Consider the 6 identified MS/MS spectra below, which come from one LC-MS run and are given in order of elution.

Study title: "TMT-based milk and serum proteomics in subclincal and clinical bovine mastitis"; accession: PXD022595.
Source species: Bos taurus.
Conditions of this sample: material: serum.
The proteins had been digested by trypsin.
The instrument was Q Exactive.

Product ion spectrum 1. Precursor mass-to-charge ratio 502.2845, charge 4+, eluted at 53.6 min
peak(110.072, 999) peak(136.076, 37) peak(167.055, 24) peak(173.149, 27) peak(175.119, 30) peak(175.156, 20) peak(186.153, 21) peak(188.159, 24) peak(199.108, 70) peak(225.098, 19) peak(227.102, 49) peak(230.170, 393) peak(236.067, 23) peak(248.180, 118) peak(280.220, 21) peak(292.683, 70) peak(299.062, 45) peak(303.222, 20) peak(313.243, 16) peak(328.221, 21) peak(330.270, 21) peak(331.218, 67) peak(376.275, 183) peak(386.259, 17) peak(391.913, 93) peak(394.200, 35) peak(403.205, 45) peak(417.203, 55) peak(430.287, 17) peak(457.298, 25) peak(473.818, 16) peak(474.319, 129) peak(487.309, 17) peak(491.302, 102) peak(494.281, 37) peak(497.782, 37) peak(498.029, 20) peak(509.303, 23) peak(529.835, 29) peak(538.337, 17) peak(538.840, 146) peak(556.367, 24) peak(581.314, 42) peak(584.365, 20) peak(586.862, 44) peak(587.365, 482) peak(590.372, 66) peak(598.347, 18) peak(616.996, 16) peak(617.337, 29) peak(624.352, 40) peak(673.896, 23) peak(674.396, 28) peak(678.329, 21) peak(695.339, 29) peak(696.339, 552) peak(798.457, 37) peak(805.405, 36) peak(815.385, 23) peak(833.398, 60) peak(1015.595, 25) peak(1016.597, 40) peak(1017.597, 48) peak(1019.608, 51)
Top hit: [TMT6plex]-TYSDHPEK[TMT6plex]VDK[TMT6plex]
Est. probability: 0.99
Molecular formula: C81[13C]12H147N18[15N]3O27; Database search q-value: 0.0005; Neutral mass: 2005.109 Da
Identified fragments: 110.072 = immonium H, 136.076 = immonium Y, 199.108 = internal PE-CO, 227.102 = internal PE, 230.170 = tag ion, 303.222 = a1, 331.218 = b1, 376.275 = y1, 391.913 = y6(3+), 417.203 = b5(2+), 474.319 = y4(2+), 487.309 = internal EK[TMT6plex], 491.302 = y2, 494.281 = b2, 497.782 = precursor-H2O(4+), 498.029 = precursor-NH3(4+), 529.835 = y5-H2O(2+), 538.840 = y5(2+), 581.314 = b3, 584.365 = internal PEK[TMT6plex], 587.365 = y6(2+), 590.372 = y3, 678.329 = b4-H2O, 696.339 = b4, 798.457 = internal PEK[TMT6plex]VD, 805.405 = a5, 815.385 = b5-H2O, 833.398 = b5

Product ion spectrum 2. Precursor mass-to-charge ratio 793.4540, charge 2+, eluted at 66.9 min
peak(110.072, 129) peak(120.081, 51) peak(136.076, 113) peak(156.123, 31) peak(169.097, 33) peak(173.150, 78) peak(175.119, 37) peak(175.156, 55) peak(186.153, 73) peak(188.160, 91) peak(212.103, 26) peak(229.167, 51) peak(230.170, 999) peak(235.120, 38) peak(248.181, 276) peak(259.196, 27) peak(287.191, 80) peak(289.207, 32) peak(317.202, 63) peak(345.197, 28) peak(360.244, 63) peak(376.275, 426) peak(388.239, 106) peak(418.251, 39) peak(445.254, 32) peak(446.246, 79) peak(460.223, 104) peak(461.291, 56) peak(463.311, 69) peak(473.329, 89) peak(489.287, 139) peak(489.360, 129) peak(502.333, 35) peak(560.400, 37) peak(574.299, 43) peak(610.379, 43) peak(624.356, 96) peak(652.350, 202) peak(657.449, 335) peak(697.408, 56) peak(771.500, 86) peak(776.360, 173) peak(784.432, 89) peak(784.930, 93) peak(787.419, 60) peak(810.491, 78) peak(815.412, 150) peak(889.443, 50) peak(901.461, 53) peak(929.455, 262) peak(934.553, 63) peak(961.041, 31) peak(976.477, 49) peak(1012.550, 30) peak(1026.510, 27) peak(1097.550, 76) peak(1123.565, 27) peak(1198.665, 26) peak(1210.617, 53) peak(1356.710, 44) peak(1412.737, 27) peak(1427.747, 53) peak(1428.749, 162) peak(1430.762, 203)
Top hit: [TMT6plex]-GTTYYNPALK[TMT6plex]
Est. probability: 0.99
Molecular formula: C68[13C]8H118N14[15N]2O20; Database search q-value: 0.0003; Neutral mass: 1584.893 Da
Identified fragments: 136.076 = immonium Y, 169.097 = internal PA, 212.103 = internal NP, 230.170 = tag ion, 259.196 = a1, 287.191 = b1, 360.244 = a2, 376.275 = y1, 388.239 = b2, 461.291 = a3, 489.287 = b3, 489.360 = y2, 560.400 = y3, 624.356 = a4, 652.350 = b4, 657.449 = y4, 787.419 = a5, 815.412 = b5, 901.461 = a6, 929.455 = b6, 934.553 = y6, 1026.510 = b7, 1097.550 = b8, 1198.665 = y8

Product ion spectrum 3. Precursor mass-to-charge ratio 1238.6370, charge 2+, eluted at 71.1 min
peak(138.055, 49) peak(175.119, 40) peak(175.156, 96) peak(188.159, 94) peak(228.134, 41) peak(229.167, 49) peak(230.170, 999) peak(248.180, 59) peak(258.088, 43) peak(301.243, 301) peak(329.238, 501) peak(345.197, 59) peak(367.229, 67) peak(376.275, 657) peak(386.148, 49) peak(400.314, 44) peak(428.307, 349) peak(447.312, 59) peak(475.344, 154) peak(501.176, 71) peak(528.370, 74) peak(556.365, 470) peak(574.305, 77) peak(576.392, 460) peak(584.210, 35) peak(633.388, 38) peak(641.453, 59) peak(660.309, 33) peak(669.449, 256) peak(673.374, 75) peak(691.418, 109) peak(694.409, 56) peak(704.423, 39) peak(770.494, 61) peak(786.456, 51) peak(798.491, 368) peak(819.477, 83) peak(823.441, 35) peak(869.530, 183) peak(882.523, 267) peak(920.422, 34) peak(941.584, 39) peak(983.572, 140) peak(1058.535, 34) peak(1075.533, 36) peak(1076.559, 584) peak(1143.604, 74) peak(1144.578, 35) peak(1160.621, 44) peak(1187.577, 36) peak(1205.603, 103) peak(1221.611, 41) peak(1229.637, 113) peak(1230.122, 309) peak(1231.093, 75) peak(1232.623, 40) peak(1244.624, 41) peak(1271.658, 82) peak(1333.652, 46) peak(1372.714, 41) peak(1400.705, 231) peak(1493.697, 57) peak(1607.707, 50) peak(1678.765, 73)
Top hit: [TMT6plex]-VVQLEANC[Carbamidomethyl]QEPC[Carbamidomethyl]QDTVK[TMT6plex]
Est. probability: 0.99
Molecular formula: C98[13C]8H176N26[15N]2O35S2; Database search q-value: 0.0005; Neutral mass: 2475.259 Da
Identified fragments: 228.134 = internal VQ, 230.170 = tag ion, 301.243 = a1, 329.238 = b1, 376.275 = y1, 386.148 = internal PC[Carbamidomethyl]Q, 400.314 = a2, 428.307 = b2, 475.344 = y2, 501.176 = internal PC[Carbamidomethyl]QD, 528.370 = a3, 556.365 = b3, 576.392 = y3, 641.453 = a4, 669.449 = b4, 691.418 = y4, 770.494 = a5, 798.491 = b5, 819.477 = y5, 869.530 = b6, 983.572 = b7, 1076.559 = y7, 1143.604 = b8, 1205.603 = y8, 1229.637 = precursor-H2O(2+), 1230.122 = precursor-NH3(2+), 1271.658 = b9, 1333.652 = y9, 1372.714 = a10, 1400.705 = b10, 1493.697 = y10, 1678.765 = y12

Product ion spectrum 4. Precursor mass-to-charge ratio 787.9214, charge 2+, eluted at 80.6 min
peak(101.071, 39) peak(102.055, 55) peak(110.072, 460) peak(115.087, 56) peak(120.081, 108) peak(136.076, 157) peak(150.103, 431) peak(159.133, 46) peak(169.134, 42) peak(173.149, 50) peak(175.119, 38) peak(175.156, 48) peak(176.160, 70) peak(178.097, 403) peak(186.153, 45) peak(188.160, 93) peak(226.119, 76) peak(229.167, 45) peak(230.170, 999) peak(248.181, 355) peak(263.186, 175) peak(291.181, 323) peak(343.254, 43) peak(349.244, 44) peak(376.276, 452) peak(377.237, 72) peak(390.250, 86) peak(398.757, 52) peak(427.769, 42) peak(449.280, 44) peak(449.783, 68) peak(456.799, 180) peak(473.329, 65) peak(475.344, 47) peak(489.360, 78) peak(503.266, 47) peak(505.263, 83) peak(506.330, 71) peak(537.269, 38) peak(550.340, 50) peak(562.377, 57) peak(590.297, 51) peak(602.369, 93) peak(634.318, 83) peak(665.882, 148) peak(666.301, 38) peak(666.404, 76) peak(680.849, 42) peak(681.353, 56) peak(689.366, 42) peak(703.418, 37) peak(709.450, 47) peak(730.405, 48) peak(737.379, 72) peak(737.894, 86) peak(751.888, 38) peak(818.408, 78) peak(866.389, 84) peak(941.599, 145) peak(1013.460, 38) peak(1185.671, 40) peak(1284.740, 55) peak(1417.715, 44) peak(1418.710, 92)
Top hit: [TMT6plex]-FC[Carbamidomethyl]EAEFSVK[TMT6plex]
Est. probability: 0.90
Molecular formula: C66[13C]8H113N13[15N]2O20S; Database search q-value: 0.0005; Neutral mass: 1573.828 Da
Identified fragments: 102.055 = immonium E, 120.081 = immonium F, 230.170 = tag ion, 349.244 = a1, 376.276 = y1, 377.237 = b1, 475.344 = y2, 537.269 = b2, 562.377 = y3, 709.450 = y4, 866.389 = b5, 1013.460 = b6

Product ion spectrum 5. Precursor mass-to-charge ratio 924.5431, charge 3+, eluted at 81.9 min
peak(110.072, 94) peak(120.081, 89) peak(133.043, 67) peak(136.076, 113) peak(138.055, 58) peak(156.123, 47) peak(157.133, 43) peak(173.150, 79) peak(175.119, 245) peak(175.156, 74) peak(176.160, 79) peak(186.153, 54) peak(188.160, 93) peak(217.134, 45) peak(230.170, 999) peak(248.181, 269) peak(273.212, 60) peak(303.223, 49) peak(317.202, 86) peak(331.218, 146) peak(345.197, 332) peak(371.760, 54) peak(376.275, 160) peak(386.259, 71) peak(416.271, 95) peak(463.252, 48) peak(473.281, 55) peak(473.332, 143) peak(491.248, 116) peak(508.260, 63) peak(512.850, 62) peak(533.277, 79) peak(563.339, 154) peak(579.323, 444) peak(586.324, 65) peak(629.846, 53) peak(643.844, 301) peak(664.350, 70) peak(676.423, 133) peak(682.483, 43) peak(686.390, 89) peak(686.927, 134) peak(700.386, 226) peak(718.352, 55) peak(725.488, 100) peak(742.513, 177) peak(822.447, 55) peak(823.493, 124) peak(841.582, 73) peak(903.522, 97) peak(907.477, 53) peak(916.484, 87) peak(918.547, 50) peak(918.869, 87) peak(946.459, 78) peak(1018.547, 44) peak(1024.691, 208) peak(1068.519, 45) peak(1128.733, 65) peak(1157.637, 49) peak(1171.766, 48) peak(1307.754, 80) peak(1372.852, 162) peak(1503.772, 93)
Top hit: [TMT6plex]-TC[Carbamidomethyl]PK[TMT6plex]PDELPFSTVVPLK[TMT6plex]R
Est. probability: 0.99
Molecular formula: C118[13C]12H214N27[15N]3O33S; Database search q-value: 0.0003; Neutral mass: 2770.607 Da
Identified fragments: 120.081 = immonium F, 133.043 = immonium C(cam), 175.119 = y1, 230.170 = tag ion, 303.223 = a1, 331.218 = b1, 371.760 = y4(2+), 463.252 = a2, 473.281 = b4(2+), 491.248 = b2, 579.323 = b6(2+), 643.844 = b7(2+), 686.927 = y10(2+), 700.386 = b8(2+), 725.488 = y4-NH3, 742.513 = y4, 822.447 = b10(2+), 841.582 = y5, 907.477 = b12-H2O(2+), 916.484 = b12(2+), 918.869 = precursor-NH3(3+), 1128.733 = y8, 1157.637 = b6, 1372.852 = y10

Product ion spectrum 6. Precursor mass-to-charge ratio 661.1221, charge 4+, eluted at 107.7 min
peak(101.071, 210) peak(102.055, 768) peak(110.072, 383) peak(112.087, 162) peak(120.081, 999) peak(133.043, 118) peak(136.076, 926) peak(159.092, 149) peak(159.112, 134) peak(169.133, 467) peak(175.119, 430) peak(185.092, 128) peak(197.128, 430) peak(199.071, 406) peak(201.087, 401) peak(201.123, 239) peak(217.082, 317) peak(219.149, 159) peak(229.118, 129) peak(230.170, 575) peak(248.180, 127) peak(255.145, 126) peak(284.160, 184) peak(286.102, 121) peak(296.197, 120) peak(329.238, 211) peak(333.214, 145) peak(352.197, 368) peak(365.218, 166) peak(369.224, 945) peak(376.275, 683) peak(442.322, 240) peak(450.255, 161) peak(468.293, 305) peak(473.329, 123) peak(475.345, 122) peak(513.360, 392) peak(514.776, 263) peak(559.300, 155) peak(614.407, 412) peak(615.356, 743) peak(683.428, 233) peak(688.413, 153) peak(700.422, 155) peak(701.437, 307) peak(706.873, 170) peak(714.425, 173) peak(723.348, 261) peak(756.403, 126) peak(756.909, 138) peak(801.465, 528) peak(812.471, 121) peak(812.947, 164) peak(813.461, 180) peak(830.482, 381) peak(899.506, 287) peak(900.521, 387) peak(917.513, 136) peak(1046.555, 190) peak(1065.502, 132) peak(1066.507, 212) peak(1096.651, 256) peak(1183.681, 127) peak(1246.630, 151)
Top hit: [TMT6plex]-VIATSESEAEVLSPVVSVFVPPR
Est. probability: 0.99
Molecular formula: C117[13C]4H198N27[15N]O37; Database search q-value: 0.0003; Neutral mass: 2640.459 Da
Identified fragments: 102.055 = immonium E, 112.087 = immonium R-NH3, 120.081 = immonium F, 169.133 = internal PV-CO, 175.119 = y1, 185.092 = internal SP, 197.128 = internal PV, 199.071 = internal SE-H2O, 201.087 = internal EA, 201.123 = internal LS, 217.082 = internal SE, 229.118 = internal EV, 230.170 = tag ion, 255.145 = y2-NH3, 284.160 = internal SPV, 296.197 = internal PVV, 329.238 = b1, 352.197 = y3-NH3, 369.224 = y3, 442.322 = b2, 468.293 = y4, 513.360 = b3, 614.407 = b4, 615.356 = y5, 683.428 = b5-H2O, 701.437 = b5, 714.425 = y6, 801.465 = y7, 812.471 = b6-H2O, 830.482 = b6, 899.506 = b7-H2O, 900.521 = y8, 917.513 = b7, 1046.555 = b8, 1096.651 = y10, 1183.681 = y11, 1246.630 = b10